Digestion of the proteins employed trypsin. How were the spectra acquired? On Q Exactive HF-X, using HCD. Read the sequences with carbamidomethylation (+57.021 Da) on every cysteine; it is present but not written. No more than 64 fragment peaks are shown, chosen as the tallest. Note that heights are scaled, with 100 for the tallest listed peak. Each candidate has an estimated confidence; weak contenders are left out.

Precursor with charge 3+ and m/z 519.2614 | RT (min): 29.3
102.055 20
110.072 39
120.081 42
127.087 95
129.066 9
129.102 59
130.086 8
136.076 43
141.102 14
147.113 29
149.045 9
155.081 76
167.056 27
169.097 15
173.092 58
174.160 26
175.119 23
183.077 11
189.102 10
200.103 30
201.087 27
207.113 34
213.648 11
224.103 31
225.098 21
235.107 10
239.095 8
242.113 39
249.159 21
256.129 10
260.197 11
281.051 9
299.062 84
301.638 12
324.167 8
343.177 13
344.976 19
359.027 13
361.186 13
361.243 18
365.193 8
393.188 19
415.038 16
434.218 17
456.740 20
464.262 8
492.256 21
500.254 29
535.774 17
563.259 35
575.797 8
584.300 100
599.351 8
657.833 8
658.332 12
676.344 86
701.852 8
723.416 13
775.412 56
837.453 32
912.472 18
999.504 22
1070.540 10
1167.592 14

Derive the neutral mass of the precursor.
1554.762 Da, which is the difference m/z − 1.00728 multiplied by 3.

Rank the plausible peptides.
GPSFPASHVIEVCR
Estimated probability: 0.99
Other candidates: none close

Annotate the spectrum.
175.119 y1 | 434.218 y3 | 563.259 y4 | 676.344 y5 | 775.412 y6 | 912.472 y7 | 456.740 y7++ | 999.504 y8 | 500.254 y8++ | 1070.540 y9 | 535.774 y9++ | 1167.592 y10 | 584.300 y10++ | 657.833 y11++ | 155.081 b2 | 242.113 b3 | 658.332 y5-H2O | 224.103 b3-H2O | 127.087 a2 | 141.102 int. PA-CO | 169.097 int. PA | 207.113 int. SF-CO | 225.098 int. SH | 235.107 int. SF | 256.129 int. PAS | 324.167 int. SHV | 393.188 int. PASH | 492.256 int. PASHV | 102.055 immonium E | 110.072 immonium H | 120.081 immonium F

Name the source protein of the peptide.
Collagen alpha-1(IX) chain (LOC108716915, A0A1L8G9G5), residues 577 to 590 (other genes whose proteins hold it: 1).

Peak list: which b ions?
b2 and b3.

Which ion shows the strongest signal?
m/z 584.300 is assigned as y10++, that is, the last 10 residues (PASHVIEVCR), charge 2+.

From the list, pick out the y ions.
y1, y3, y4, y5, y6, y7, y8, y9, y10 and y11.